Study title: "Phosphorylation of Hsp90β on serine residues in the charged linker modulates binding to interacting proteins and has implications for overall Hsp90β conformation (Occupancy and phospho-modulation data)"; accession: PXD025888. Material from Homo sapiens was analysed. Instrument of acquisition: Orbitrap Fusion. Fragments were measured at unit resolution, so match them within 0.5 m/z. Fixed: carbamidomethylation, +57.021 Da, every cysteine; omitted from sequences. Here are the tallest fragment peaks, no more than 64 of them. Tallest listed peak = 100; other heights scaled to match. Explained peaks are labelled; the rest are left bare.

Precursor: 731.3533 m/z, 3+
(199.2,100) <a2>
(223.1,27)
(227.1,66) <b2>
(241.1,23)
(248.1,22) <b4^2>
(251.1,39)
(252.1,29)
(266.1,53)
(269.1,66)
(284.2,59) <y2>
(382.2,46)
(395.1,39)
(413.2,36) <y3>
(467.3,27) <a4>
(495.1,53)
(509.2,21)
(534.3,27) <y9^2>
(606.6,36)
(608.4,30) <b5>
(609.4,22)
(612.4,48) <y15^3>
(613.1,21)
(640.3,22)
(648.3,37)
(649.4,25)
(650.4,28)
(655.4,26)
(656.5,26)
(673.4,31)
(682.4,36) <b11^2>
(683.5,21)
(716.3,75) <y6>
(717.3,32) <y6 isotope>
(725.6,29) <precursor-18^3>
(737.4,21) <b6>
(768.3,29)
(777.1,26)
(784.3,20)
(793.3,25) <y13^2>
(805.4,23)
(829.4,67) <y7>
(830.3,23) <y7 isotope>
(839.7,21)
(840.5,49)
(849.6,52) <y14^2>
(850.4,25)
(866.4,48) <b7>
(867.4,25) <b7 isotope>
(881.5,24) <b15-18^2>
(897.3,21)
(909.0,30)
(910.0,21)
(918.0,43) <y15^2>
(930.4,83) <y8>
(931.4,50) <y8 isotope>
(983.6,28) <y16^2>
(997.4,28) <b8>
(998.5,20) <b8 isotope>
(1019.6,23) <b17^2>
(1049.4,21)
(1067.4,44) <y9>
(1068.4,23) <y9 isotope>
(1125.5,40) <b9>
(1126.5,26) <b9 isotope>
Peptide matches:
  LLMHLEEMQHTISTDEEK(+8.01): 0.99
Calculated monoisotopic mass: 2191.0381 Da
Precursor mass error: +0.0 ppm
Bond coverage: 14 of 17
Protein match: Rho guanine nucleotide exchange factor 1 (ARHGEF1, Q92888)
Residues: 197-214
Protein's organism: Homo sapiens
Measured neutral mass: 2191.038 Da
Order taken from the database: S13-D15